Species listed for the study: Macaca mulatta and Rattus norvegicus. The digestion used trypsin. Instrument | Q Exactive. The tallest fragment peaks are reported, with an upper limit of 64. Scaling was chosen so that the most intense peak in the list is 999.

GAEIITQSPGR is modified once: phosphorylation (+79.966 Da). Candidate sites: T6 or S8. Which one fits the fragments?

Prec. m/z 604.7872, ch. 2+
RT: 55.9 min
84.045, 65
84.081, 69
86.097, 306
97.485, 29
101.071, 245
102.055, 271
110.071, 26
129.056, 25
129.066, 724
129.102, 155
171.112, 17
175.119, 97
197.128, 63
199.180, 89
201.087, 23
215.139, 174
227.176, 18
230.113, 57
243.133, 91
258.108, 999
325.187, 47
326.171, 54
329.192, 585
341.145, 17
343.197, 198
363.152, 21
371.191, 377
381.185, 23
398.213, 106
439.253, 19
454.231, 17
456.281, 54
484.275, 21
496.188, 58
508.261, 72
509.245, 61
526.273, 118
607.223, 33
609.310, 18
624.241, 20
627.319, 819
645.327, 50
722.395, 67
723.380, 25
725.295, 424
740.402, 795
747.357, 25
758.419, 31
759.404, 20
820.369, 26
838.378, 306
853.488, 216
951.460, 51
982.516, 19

With the modification on S8 there is a fit to y4 at 496.188 and y5 at 624.241; with it on T6 there is not. GAEIITQS[Phospho]PGR, with S8 as the site.

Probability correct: 99%
Annotated peaks: 175.12 is y1, 329.19 is y3, 496.19 is y4, 624.24 is y5, 725.30 is y6, 363.15 is y6^2, 838.38 is y7, 951.46 is y8, 129.07 is b2, 258.11 is b3, 371.19 is b4, 484.28 is b5, 398.21 is y4-98, 526.27 is y5-98, 607.22 is y5-17, 627.32 is y6-98, 740.40 is y7-98, 820.37 is y7-18, 853.49 is y8-98, 101.07 is a2, 230.11 is a3, 343.20 is a4, 456.28 is a5, 197.13 is internal IT-18, 199.18 is internal II-28, 201.09 is internal AE, 215.14 is internal IT, 227.18 is internal II, 243.13 is internal EI, 84.05 is immonium E-18, 86.10 is immonium L/I, 102.06 is immonium E